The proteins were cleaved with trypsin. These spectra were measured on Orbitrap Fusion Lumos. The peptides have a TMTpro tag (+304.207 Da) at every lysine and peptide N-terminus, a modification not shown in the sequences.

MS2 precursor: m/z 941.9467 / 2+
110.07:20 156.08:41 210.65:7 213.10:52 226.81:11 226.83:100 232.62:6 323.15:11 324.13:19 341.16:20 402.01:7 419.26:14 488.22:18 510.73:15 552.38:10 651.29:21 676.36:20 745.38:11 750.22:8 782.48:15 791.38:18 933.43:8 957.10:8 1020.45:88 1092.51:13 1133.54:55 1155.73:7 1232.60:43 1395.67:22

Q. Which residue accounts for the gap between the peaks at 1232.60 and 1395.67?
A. They sit 163.07 apart, and that matches tyrosine (Y) (residue mass 163.06).

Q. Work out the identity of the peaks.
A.
156.08: y1
213.10: y2
341.16: y3
488.22: y4
651.29: y5
1092.51: y10
419.26: b1
676.36: b3
791.38: b4
1020.45: b7
1133.54: b8
1232.60: b9
1395.67: b10
323.15: y3-H2O
324.13: y3-NH3
933.43: p-NH3^2
110.07: Imm-H

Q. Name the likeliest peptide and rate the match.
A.
1. NEQDGGDLVYFQGH, 0.99

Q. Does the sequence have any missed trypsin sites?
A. There are none.

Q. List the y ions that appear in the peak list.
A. y1, y2, y3, y4, y5 and y10.

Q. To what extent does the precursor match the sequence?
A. Theoretical m/z 941.9482; mass error -1.6 ppm.

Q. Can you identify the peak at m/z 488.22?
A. The peak at m/z 488.22 is the ion y4, which here means the last 4 residues (FQGH), charge 1+.